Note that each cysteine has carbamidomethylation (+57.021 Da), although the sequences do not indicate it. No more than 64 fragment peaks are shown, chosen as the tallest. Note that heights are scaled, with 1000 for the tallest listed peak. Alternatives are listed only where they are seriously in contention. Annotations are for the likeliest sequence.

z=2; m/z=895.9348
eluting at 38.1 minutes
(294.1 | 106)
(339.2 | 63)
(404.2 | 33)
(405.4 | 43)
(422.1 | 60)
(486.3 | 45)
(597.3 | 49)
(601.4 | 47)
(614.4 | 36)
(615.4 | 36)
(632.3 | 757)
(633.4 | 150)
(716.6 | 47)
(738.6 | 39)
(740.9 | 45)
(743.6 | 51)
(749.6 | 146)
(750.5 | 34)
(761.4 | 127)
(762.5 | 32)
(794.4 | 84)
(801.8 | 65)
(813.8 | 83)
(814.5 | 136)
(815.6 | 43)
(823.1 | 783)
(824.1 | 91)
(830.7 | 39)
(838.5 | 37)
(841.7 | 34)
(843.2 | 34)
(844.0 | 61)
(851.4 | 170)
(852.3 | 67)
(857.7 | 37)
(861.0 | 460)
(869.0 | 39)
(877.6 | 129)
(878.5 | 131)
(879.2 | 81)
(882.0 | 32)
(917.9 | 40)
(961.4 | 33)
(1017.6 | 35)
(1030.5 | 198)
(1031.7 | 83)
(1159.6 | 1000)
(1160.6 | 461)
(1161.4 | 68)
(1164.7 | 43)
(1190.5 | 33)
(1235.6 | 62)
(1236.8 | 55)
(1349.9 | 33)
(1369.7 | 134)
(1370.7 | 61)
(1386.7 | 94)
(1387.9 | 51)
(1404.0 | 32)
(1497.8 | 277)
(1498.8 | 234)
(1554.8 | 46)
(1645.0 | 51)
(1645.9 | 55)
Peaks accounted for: y2 +FQ 294.1; y3 +Q 422.1; y5 +PL 632.3; y6 +E 761.4; y8 +AE 961.4; y10 +DN 1190.5; y12 +PV 1386.7; y14 +PA 1554.8; b6 601.4; b10 1030.5; b11 +E 1159.6; b13 +PL 1369.7; b14 +Q 1497.8; b14^2 749.6; b15^2 +F 823.1; y3-H2O 404.2; y5-H2O 614.4; y5-NH3 615.4; y5+i 633.4; y6+i 762.5; b10+i 1031.7; b11+i 1160.6; b13+i 1370.7; y12+i 1387.9; b14+i 1498.8
Possible sequences: {"HVPAPVDNAEEPLQFQ": "high, 99%"}
Chemical formula: C80H119N21O26; Precursor mass error: -4.7 ppm; Source protein: Large ribosomal subunit assembly factor BipA (bipA, O07631); Position in protein: 195-210; Organism: Bacillus subtilis; Peptide ends: one end was not made by the enzyme; Order taken from the database: H1-V2, P3-A4, P5-V6, D7-N8, A9-E10, P12-L13

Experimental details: The sample was taken from Bacillus subtilis subsp. subtilis str. 168. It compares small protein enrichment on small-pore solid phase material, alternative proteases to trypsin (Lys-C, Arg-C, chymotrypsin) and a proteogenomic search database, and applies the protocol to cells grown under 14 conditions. The sample: strain: 168 trp+; material: cells (intracellular proteins); extract: Lys-C digest; method: LTQ Orbitrap Elite, CID. Digestion: trypsin. The experiment used CID for fragmentation. Low-resolution MS/MS; allow 0.5 m/z on fragment masses.